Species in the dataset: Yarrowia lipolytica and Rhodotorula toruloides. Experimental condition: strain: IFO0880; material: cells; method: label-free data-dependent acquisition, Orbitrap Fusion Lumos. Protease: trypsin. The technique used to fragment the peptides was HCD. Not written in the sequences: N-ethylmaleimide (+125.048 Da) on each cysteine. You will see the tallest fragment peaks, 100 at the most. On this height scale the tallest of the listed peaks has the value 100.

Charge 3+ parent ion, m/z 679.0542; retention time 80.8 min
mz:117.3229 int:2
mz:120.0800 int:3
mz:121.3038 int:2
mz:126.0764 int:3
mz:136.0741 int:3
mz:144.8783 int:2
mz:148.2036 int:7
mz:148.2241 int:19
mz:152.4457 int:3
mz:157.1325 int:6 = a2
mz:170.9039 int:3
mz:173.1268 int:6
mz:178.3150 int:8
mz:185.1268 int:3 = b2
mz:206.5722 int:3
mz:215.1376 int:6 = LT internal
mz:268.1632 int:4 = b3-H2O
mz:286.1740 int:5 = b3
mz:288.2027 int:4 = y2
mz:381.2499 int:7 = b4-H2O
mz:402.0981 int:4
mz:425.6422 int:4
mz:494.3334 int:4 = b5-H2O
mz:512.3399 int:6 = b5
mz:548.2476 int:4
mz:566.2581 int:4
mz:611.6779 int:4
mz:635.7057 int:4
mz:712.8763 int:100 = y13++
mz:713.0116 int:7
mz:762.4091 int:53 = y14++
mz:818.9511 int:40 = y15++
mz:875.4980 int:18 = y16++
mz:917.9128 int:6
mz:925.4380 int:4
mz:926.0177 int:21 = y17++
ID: ALTLLVPVGGELPSRDEIR
Confidence: high
Competing matches: nothing close
Matched intensity: 73% | Bond coverage: 6 of 18 | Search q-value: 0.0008 | Neutral mass: 2034.141 Da | Order not shown by the fragments: A1-L2, P7-E17, I18-R19